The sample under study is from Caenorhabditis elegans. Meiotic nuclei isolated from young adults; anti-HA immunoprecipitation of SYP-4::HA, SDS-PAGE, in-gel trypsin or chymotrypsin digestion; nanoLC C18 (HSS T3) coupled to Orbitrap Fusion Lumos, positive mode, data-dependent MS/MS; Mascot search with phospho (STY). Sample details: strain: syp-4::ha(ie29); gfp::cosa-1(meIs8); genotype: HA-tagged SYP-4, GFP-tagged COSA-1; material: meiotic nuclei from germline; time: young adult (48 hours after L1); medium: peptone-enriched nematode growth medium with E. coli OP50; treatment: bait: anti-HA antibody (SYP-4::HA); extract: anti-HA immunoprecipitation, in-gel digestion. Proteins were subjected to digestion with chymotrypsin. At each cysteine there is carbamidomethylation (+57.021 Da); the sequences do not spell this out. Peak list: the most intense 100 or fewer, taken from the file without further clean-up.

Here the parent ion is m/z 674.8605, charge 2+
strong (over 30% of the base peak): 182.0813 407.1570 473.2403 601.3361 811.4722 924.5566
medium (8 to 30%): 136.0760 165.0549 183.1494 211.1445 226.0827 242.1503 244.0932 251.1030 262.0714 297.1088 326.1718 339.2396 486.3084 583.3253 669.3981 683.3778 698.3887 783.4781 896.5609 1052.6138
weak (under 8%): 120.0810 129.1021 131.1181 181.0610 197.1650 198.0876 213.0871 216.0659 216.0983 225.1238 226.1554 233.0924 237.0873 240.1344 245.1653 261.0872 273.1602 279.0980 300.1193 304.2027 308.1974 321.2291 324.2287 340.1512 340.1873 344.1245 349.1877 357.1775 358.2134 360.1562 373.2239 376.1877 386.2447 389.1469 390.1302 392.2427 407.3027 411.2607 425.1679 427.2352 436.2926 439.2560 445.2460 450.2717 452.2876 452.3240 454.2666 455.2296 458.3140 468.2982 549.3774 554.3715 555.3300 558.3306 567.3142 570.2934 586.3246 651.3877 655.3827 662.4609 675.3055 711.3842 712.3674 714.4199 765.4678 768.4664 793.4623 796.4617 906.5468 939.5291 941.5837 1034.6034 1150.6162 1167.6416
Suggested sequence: KPLFDPLIQDY
Estimated confidence: almost certain
PTMs: none
Formula: C65H97N13O18
Precursor mass error: -0.7 ppm
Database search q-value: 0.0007
Source protein: Probable arginine kinase F46H5.3 (F46H5.3, Q10454)
Position in protein: 117-127
Taxon: Caenorhabditis elegans
Neutral mass: 1347.706 Da
Order not fixed by the main ion series: K1-P2
Peak labels: 120.0810 immonium F, 136.0760 immonium Y, 182.0813 y1, 183.1494 int(PL-CO), 211.1445 int(PL), 213.0871 int(DP), 216.0983 int(QD-CO), 226.1554 b2, 242.1503 int(IQ), 244.0932 int(QD), 279.0980 y2-H2O, 297.1088 y2, 321.2291 b3-H2O, 324.2287 int(PLI), 326.1718 int(DPL), 339.2396 b3, 357.1775 int(IQD), 358.2134 int(PLF), 360.1562 int(FDP), 376.1877 int(LFD), 407.1570 y3-H2O, 425.1679 y3, 439.2560 int(DPLI), 452.2876 int(PLIQ), 454.2666 b8-NH3++, 458.3140 a4, 468.2982 b4-H2O, 473.2403 int(PLFD), 486.3084 b4, 567.3142 int(PLIQD), 570.2934 int(PLFDP), 583.3253 b5-H2O, 601.3361 b5, 683.3778 int(PLFDPL), 698.3887 b6, 783.4781 a7, 793.4623 b7-H2O, 811.4722 b7, 896.5609 a8, 906.5468 b8-H2O, 924.5566 b8, 1034.6034 b9-H2O, 1052.6138 b9, 1150.6162 b10-NH3, 1167.6416 b10